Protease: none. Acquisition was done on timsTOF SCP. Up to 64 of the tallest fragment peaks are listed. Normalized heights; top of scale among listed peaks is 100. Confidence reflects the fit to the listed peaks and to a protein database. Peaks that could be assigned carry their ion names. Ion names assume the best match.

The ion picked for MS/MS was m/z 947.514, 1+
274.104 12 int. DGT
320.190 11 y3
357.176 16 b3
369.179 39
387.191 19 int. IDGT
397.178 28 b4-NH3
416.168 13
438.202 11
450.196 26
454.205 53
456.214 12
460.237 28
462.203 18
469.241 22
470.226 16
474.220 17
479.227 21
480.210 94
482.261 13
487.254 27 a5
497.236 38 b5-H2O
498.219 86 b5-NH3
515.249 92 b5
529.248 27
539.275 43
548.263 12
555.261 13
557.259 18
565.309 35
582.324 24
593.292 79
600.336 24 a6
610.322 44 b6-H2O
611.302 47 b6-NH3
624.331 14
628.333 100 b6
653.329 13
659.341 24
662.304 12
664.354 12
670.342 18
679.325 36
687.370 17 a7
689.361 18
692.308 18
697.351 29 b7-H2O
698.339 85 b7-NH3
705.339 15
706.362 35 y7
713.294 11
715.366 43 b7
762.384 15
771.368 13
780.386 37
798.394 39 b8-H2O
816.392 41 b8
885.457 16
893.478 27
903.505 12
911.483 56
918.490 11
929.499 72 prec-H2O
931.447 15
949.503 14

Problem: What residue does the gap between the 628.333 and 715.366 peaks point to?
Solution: Observed 87.033, residue mass 87.032, matched to serine (S).

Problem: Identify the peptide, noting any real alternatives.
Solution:
1. QIDGTLSTI | confident, 99%

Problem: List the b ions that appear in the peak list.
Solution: b3, b5, b6, b7 and b8.

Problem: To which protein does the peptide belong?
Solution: Charged multivesicular body protein 4b (CHMP4B, Q9H444), residues 81 to 89; number of other genes with the same peptide: 2.

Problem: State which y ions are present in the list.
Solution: y3 and y7.

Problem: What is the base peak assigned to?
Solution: Identity of m/z 628.333: b6 - the first 6 residues (QIDGTL), charge 1+.